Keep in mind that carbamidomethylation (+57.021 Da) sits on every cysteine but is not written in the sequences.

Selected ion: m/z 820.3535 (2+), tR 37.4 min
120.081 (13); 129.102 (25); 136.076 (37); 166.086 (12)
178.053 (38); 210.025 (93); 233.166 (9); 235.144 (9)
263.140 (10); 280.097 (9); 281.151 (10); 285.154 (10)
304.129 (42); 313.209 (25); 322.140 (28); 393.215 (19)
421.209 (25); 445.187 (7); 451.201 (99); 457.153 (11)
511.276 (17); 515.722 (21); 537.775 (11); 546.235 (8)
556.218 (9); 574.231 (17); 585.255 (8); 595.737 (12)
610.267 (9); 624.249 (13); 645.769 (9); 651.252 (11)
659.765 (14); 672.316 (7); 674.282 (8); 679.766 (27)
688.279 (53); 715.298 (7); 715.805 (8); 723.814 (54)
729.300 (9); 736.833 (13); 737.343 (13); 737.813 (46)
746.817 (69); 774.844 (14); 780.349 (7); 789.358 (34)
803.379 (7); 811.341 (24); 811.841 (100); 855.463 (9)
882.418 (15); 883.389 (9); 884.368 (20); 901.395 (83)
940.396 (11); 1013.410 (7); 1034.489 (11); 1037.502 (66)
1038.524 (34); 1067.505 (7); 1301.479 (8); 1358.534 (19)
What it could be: {"RRECPSDECGAGVF": 0.99}
Elemental formula: C65H102N22O24S2
Precursor mass error: +2.8 ppm
Share of listed intensity explained: 45%
Taxon: Homo sapiens
Precursor neutral mass: 1638.692 Da
Stretches of unproven order: E3-D7
Peak assignments: 120.08 -> F immonium; 166.09 -> y1; 285.15 -> internal-GAGV; 313.21 -> b2; 393.22 -> y4; 451.20 -> b7++; 515.72 -> b8++; 585.26 -> b4-NH3; 595.74 -> b9++; 610.27 -> y6; 624.25 -> b10++; 651.25 -> b11-NH3++; 659.77 -> b11++; 679.77 -> b12-NH3++; 688.28 -> b12++; 729.30 -> b13-NH3++; 737.81 -> b13++; 811.34 -> precursor-H2O++; 811.84 -> precursor-NH3++; 883.39 -> b7-H2O; 884.37 -> b7-NH3; 901.40 -> b7; 1013.41 -> b8-NH3; 1358.53 -> b12-NH3

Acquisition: Sample source (organism): Homo sapiens. The digest was prepared with chymotrypsin. The instrument was Q Exactive Plus, and the fragmentation method was HCD.